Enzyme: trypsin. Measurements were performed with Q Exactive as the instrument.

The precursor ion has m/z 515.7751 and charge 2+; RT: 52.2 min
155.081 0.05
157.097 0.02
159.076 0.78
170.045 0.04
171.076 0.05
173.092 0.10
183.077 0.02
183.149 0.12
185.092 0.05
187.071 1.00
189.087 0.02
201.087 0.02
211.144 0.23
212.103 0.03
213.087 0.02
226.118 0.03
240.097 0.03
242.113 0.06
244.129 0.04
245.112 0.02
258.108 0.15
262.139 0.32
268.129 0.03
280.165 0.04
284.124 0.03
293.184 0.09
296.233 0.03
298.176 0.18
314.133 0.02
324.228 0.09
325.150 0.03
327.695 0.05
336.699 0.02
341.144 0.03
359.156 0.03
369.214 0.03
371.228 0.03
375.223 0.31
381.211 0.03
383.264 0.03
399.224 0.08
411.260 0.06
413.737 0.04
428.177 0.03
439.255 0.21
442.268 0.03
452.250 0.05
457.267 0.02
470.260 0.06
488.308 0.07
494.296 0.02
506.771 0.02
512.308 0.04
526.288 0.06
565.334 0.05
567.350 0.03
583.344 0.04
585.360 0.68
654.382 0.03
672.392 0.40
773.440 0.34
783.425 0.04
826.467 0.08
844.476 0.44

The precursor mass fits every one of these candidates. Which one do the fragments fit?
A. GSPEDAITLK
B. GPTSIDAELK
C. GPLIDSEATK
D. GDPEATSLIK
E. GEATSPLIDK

E: GEATSPLIDK. Counting the matched b and y ions gives 1 for A, 1 for B, 1 for C, 0 for D and 12 for E.

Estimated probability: 0.99
Fragment assignments: {"y(2)": 262.139, "y(3)": 375.223, "y(4)": 488.308, "y(5)": 585.360, "y(5) 2+": 293.184, "y(6)": 672.392, "y(6) 2+": 336.699, "y(7)": 773.440, "y(8)": 844.476, "b(2)": 187.071, "b(3)": 258.108, "b(4)": 359.156, "y(2)-H2O": 244.129, "y(2)-NH3": 245.112, "y(5)-H2O": 567.350, "y(6)-H2O": 654.382, "y(6)-H2O 2+": 327.695, "y(8)-H2O": 826.467, "y(8)-H2O 2+": 413.737, "b(3)-H2O": 240.097, "b(4)-H2O": 341.144, "b(5)-H2O": 428.177, "a(2)": 159.076, "precursor-H2O 2+": 506.771, "int AT-H2O": 155.081, "int SP-CO": 157.097, "int TS-H2O": 171.076, "int AT": 173.092, "int EA-H2O": 183.077, "int PL-CO": 183.149, "int SP": 185.092, "int TS": 189.087, "int EA": 201.087, "int PL": 211.144, "int SPL-H2O": 280.165, "int SPL": 298.176, "int PLI": 324.228, "int TSPL": 399.224, "int SPLI": 411.260, "int PLID": 439.255}